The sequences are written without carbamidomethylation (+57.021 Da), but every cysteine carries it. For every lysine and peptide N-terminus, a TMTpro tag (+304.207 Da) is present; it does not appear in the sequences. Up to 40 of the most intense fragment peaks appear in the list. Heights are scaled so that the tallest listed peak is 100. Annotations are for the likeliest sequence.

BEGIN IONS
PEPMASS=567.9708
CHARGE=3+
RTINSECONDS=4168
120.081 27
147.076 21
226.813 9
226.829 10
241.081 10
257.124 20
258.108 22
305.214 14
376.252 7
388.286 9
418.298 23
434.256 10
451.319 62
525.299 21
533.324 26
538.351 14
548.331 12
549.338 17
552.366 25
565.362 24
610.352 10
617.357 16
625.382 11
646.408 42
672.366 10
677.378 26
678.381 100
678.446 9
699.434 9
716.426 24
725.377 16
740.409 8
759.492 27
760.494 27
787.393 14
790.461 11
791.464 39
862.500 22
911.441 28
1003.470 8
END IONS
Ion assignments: 120.081 imm F, 305.214 intact tag, 451.319 y1, 525.299 b2, 552.366 y2, 672.366 b3, 699.434 y3, 787.393 b4, 1003.470 b6
Interpretation: GYFDSEFTK (prob. 0.99)
PTMs: only the fixed ones; Calculated monoisotopic mass: 1700.8907 Da; Measured neutral mass: 1700.891 Da
Looks chimeric with: EVILMADSSK, 3+, precursor 567.66. Ions: 533.324 b2, 538.351 y2, 625.382 y3, 646.408 b3, 740.409 y4, 759.492 b4

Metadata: enzyme=trypsin. The peptides were measured on Orbitrap Fusion Lumos.